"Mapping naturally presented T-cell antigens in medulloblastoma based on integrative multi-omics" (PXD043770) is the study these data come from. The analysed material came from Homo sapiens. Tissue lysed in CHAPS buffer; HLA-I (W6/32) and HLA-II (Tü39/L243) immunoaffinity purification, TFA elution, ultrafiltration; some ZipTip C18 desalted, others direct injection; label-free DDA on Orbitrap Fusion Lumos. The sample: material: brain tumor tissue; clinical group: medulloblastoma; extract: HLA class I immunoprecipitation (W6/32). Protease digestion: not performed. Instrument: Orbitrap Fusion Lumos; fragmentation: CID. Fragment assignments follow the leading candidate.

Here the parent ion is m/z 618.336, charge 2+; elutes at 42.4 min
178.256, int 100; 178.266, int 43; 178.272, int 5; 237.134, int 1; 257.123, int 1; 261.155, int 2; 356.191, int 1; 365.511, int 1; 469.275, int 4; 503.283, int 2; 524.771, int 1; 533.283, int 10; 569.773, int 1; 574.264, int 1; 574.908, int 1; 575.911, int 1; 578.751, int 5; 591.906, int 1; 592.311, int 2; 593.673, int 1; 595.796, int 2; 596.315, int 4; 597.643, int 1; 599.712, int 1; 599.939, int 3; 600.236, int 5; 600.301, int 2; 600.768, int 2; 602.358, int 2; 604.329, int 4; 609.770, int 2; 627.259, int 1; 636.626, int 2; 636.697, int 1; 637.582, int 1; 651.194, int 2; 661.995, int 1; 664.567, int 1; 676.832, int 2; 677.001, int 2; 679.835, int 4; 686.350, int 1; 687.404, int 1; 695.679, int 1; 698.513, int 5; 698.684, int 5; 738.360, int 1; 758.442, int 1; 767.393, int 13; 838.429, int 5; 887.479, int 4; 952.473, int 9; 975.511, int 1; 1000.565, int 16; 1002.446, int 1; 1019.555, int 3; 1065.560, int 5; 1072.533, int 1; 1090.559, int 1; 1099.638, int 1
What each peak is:
  261.155 y2 +NK
  503.283 y4 +EI
  604.329 y5 +T
  767.393 y6 +Y
  838.429 y7 +A
  952.473 y8 +N
  1065.560 y9 +I
  533.283 y9^2
  469.275 b5
  975.511 b9
  524.771 y9-NH3^2
  1072.533 b10-NH3
Suggested sequence: AVINAYTEINK, secure, 99%
Chemical formula: C55H90N14O18
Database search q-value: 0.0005
Protein match: La-related protein 7 (LARP7, Q4G0J3)
Species: Homo sapiens
Order taken from the database: A1-V2, E8-I9, N10-K11